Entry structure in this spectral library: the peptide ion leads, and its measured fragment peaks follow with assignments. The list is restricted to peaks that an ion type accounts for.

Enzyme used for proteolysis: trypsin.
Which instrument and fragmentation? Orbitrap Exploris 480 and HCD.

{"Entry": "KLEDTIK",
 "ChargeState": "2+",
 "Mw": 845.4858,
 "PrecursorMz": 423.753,
 "mass": [718.402, 129.103, 415.240, 147.114, 605.317, 130.087, 587.307, 187.145, 459.209, 361.245, 476.276, 700.390, 260.197, 486.256, 346.125, 570.284, 569.297, 672.394, 682.378, 469.231, 328.116, 683.364, 215.140, 225.161, 101.108, 242.187, 371.232, 358.163, 102.055, 559.310, 197.130, 458.267, 243.136, 217.083, 245.077],
 "intensity": [999, 984, 705, 586, 523, 387, 257, 157, 155, 143, 134, 121, 120, 117, 107, 102, 89, 88, 76, 74, 69, 64, 54, 54, 53, 51, 46, 37, 37, 33, 32, 29, 29, 28, 27],
 "ion": ["y6", "y1-H2O", "prec-NH3^2", "y1", "y5", "y1-NH3", "b5", "int(TI-CO)", "int(LEDT)", "y3", "y4", "b6", "y2", "b4", "int(EDT)", "b5-NH3", "b5-H2O", "a6", "b6-H2O", "b4-NH3", "int(EDT-H2O)", "b6-NH3", "int(TI)", "b2-NH3", "a1", "b2", "b3", "int(LED)", "imm(E)", "a5", "int(TI-H2O)", "y4-H2O", "int(LE)", "int(DT)", "int(ED)"]}
Posterior probability: 99%

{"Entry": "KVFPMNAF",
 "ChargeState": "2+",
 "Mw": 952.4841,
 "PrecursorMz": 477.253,
 "mass": [120.081, 166.087, 343.145, 375.242, 717.383, 562.233, 104.054, 699.378, 229.102, 603.333, 414.181, 788.427, 472.297, 347.244, 357.234],
 "intensity": [999, 876, 553, 501, 436, 404, 389, 361, 282, 282, 256, 213, 201, 185, 184],
 "ion": ["imm(F)", "y1", "int(PMN)", "b3", "b6", "y5-NH3", "imm(M)", "b6-H2O", "int(PM)", "b5", "int(PMNA)", "b7", "b4", "a3", "b3-H2O"]}
Posterior probability: 98%

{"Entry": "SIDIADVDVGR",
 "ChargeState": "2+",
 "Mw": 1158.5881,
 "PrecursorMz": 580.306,
 "mass": [959.482, 173.129, 731.369, 316.151, 201.124, 660.332, 844.454, 331.209, 175.120, 229.119, 446.236, 286.139, 300.156, 232.141],
 "intensity": [999, 929, 861, 624, 492, 365, 291, 158, 96, 89, 88, 53, 39, 37],
 "ion": ["y9", "a2", "y7", "b3", "b2", "y6", "y8", "y3", "y1", "int(ID)", "y4", "int(ADV)", "int(DIA)", "y2"]}
Posterior probability: 99%